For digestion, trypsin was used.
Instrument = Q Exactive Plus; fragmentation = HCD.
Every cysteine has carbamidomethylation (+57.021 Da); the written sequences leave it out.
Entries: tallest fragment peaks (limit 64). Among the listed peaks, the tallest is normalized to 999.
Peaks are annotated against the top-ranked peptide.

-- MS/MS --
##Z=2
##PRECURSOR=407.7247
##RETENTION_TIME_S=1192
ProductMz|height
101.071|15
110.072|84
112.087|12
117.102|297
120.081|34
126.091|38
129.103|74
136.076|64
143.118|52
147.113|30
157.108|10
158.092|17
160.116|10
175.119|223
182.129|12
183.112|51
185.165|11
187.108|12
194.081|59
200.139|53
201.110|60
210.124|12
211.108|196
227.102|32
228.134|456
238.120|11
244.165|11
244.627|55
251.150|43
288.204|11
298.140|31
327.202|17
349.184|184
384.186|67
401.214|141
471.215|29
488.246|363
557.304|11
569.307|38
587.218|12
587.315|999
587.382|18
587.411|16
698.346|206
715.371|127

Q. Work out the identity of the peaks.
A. 587.315 -> y5, 228.134 -> b2, 488.246 -> y4, 175.119 -> y1, 698.346 -> y6-NH3, 211.108 -> b2-NH3, 349.184 -> y6-H2O²⁺, 401.214 -> y3, 715.371 -> y6, 384.186 -> y3-NH3, 244.627 -> y4²⁺, 200.139 -> a2, 569.307 -> y5-H2O, 227.102 -> internal PE, 471.215 -> y4-NH3, 158.092 -> y1-NH3, 327.202 -> b3, 101.071 -> imm. Q, 187.108 -> internal VS, 112.087 -> imm. R-NH3, 210.124 -> b2-H2O, 157.108 -> y1-H2O

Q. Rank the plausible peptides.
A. VQVSPER
Confidence in the match: confident

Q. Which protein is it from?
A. Basement membrane-specific heparan sulfate proteoglycan core protein (HSPG2, P98160), residues 1958 to 1964.

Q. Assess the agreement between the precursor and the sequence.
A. Theory gives m/z 407.7245; the error is then +0.5 ppm.

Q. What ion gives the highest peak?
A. For m/z 587.315, the assignment is y5: the last 5 residues (VSPER), charge 1+.